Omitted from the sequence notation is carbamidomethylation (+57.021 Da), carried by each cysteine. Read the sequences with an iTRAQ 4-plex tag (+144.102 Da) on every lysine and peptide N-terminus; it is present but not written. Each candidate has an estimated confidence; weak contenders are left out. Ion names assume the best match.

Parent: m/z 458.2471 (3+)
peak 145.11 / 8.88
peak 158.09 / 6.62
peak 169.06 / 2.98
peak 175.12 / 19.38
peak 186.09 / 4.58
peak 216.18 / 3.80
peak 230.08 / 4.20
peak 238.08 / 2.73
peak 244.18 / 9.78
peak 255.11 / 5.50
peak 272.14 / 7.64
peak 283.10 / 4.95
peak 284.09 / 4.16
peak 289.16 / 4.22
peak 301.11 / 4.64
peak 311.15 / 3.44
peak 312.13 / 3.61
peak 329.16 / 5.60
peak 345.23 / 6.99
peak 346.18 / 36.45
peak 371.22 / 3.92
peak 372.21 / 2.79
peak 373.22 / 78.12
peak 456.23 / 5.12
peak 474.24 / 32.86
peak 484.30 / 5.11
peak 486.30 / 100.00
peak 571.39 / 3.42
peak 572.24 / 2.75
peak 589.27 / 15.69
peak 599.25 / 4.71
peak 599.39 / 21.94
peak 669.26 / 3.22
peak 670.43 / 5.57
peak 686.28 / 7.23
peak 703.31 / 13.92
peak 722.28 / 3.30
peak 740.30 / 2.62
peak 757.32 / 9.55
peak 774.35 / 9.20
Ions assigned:
145.11: tag ion
158.09: y1-NH3
175.12: y1
186.09: internal AN
216.18: a1
230.08: internal ND
244.18: b1
272.14: y2-NH3
289.16: y2
301.11: internal AND
329.16: y3-NH3
345.23: a2
346.18: y3
373.22: b2
456.23: y4-H2O
474.24: y4
486.30: b3
571.39: a4
572.24: y5-NH3
589.27: y5
599.39: b4
670.43: b5
686.28: y6-NH3
703.31: y6
757.32: y7-NH3
774.35: y7
Putative peptide: VEIIANDQGNR
Est. probability: 0.99
Elemental formula: C54[13C]3H97N18[15N]O20
Error: -2.4 ppm
Matched intensity: 89%
Bond coverage: 10 of 10

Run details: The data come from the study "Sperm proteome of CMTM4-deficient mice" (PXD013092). The origin of the sample is Mus musculus. Sample details: material: sperm; itraq mix: Cmtm4 knockout and wild type. Digestion protease: trypsin. The measurements were made on Q Exactive.